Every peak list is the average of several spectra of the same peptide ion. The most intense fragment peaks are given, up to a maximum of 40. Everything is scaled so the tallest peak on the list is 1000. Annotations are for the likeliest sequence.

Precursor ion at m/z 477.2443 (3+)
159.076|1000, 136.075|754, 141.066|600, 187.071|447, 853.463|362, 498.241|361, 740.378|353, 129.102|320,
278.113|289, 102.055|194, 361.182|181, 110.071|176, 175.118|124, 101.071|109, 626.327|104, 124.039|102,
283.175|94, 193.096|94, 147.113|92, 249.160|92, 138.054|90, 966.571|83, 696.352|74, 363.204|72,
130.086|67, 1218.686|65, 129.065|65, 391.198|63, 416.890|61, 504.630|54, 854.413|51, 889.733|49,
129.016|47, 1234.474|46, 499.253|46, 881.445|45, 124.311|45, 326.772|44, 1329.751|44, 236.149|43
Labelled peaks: imm(E) = 102.055; imm(H) = 110.071; imm(Y) = 136.075; a(2) = 159.076; y(1) = 175.118; b(2) = 187.071; internal GGY = 278.113; y(3) = 361.182; internal GGYL = 391.198; y(4) = 498.241; y(4) isotope = 499.253; y(6) = 740.378; y(7) = 853.463
ID: GEGGYLLNKHGER, very strong
Calculated mass: 1428.7110 Da | Explained intensity: 62% | Source protein: Succinate dehydrogenase flavoprotein subunit (sdhA, P0AC41) | Order not fixed by the main ion series: G1-E2, G3-L6, N8-K9, G11-E12

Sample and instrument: The biological source of the sample is Escherichia coli. Precursors were fragmented using HCD.